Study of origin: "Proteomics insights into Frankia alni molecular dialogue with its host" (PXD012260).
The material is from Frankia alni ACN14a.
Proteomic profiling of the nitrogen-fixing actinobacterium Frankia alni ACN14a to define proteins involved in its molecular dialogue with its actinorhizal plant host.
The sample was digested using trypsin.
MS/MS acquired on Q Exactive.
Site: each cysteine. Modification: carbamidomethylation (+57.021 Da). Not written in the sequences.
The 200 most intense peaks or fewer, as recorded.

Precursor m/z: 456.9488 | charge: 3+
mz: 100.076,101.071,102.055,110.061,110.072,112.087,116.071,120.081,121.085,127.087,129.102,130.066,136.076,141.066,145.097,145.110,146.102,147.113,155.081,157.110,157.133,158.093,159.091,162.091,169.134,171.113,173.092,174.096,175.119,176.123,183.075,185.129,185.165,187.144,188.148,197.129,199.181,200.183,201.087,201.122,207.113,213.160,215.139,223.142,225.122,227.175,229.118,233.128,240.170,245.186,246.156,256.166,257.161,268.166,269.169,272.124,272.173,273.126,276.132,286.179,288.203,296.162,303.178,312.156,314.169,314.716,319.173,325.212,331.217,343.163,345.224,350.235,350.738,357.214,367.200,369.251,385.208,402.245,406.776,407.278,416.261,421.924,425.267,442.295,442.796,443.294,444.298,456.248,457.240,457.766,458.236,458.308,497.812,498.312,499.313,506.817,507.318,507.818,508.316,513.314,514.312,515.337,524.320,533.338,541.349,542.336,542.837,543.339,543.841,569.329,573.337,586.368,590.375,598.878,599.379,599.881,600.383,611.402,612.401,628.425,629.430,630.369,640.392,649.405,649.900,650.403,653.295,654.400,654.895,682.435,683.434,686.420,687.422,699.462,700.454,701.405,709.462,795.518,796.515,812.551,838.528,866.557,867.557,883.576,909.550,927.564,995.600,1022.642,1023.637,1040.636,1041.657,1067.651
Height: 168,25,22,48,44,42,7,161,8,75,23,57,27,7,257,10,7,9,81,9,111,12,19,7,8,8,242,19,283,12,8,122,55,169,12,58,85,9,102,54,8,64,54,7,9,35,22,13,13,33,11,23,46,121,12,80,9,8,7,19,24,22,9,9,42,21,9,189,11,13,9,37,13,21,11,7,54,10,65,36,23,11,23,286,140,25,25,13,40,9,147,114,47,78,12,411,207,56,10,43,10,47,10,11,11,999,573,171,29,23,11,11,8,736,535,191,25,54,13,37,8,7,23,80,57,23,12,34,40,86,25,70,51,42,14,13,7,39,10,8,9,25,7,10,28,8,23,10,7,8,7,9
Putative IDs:
#1 ATLAEALALALRR, probability 0.99
Modified residues: none; Formula: C60H109N19O17; Cleavages seen: 11 of 12; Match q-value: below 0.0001; Protein: Positive regulator of sigma-B (FRAAL1275, Q0RR85); Taxon: Frankia alni; Precursor neutral mass: 1367.825 Da
Fragment annotation: y1 +R at 175.119, y2 +R at 331.217, y4 +AL at 515.337, y5 +L at 628.425, y5^2 at 314.716, y6 +A at 699.462, y6^2 at 350.235, y7 +L at 812.551, y7^2 at 406.776, y8 +A at 883.576, y8^2 at 442.295, y9^2 +E at 506.817, y10^2 +A at 542.336, y11^2 +L at 598.878, y12^2 +T at 649.405, b2 +AT at 173.092, b3 +L at 286.179, b4 +A at 357.214, y1-18 at 157.110, y1-17 at 158.093, y4-17 at 498.312, y5-17 at 611.402, y6-17 at 682.435, y7-17 at 795.518, y8-17 at 866.557, y9-17 at 995.600, y9-18^2 at 497.812, y12-18^2 at 640.392, b2-18 at 155.081, b3-18 at 268.166, a2 at 145.097, internal LA-28 at 157.133, internal AE-18 at 183.075, internal LA at 185.129, internal TL-28 at 187.144, internal TL-18 at 197.129, internal AE at 201.087, internal TL at 215.139, internal ALA at 256.166, internal AEA at 272.124, internal LAE-18 at 296.162, internal LAE at 314.169, internal ALAL at 369.251, internal LAEA at 385.208, immonium E at 102.055, immonium R-17 at 112.087, a2 M+1 at 146.102, b2 M+1 at 174.096, y1 M+1 at 176.123, internal TL-28 M+1 at 188.148, b3-18 M+1 at 269.169, internal AEA M+1 at 273.126, y6^2 M+1 at 350.738, y7^2 M+1 at 407.278, y8^2 M+1 at 442.796, y8^2 M+2 at 443.294, y4-17 M+1 at 499.313, y9^2 M+1 at 507.318, y9^2 M+2 at 507.818, y9^2 M+3 at 508.316, y10^2 M+1 at 542.837, y10^2 M+2 at 543.339, y10^2 M+3 at 543.841, y11^2 M+1 at 599.379, y11^2 M+2 at 599.881, y11^2 M+3 at 600.383, y5-17 M+1 at 612.401, y5 M+1 at 629.430, y6-17 M+1 at 683.434, y7-17 M+1 at 796.515, y8-17 M+1 at 867.557
Probably co-isolated: FGAGHVIDILLGR (3+), giving b3 at 276.132, y3 at 345.224, y4 at 458.308, y6 at 686.420